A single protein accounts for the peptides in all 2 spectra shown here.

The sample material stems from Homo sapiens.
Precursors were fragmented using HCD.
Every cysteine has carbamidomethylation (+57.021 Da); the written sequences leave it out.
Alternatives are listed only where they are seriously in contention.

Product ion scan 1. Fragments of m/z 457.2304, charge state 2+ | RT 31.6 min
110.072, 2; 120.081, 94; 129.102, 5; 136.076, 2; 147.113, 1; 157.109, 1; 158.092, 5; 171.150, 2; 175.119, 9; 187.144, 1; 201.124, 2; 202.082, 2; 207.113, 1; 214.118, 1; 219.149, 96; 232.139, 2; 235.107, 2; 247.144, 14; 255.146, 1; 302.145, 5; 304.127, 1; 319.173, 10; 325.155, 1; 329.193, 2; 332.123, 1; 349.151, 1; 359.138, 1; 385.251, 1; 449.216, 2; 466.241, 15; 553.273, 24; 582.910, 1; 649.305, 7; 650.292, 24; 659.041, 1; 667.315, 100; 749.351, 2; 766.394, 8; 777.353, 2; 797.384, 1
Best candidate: FVNSFSGR
How sure: high, 99%
Ions assigned: 120.081 (immonium F) | 157.109 (y1-18) | 158.092 (y1-17) | 175.119 (y1) | 202.082 (int. NS) | 207.113 (int. SF-28) | 214.118 (int. VN) | 219.149 (a2) | 232.139 (y2) | 235.107 (int. SF) | 247.144 (b2) | 302.145 (y3-17) | 319.173 (y3) | 325.155 (y6-18^2+) | 349.151 (int. NSF) | 449.216 (y4-17) | 466.241 (y4) | 553.273 (y5) | 649.305 (y6-18) | 650.292 (y6-17) | 667.315 (y6) | 749.351 (y7-17)

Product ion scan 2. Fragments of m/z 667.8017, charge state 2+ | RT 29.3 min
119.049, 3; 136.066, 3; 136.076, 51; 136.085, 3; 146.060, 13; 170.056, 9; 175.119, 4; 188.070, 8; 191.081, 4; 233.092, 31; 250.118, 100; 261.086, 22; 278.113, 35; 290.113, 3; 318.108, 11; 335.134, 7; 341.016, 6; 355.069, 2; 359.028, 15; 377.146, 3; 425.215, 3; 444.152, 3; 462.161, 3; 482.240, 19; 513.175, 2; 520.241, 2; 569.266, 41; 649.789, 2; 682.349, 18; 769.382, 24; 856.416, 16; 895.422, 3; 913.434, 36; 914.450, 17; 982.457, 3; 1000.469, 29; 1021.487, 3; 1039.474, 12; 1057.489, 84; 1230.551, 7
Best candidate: NYGSGSSLSGSYR
How sure: high, 99%
Ions assigned: 136.076 (immonium Y) | 175.119 (y1) | 250.118 (a2) | 261.086 (b2-17) | 278.113 (b2) | 318.108 (b3-17) | 335.134 (b3) | 425.215 (y3) | 462.161 (b5-17) | 482.240 (y4) | 520.241 (y11-18^2+) | 569.266 (y5) | 682.349 (y6) | 769.382 (y7) | 856.416 (y8) | 895.422 (y9-18) | 913.434 (y9) | 982.457 (y10-18) | 1000.469 (y10) | 1039.474 (y11-18) | 1057.489 (y11)

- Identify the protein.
  Homeobox protein Hox-B5 (HOXB5, P09067).

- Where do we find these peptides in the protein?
  FVNSFSGR (5-12), NYGSGSSLSGSYR (23-35).

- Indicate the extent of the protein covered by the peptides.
  The coverage comes to 21 of 269 residues, or 8%.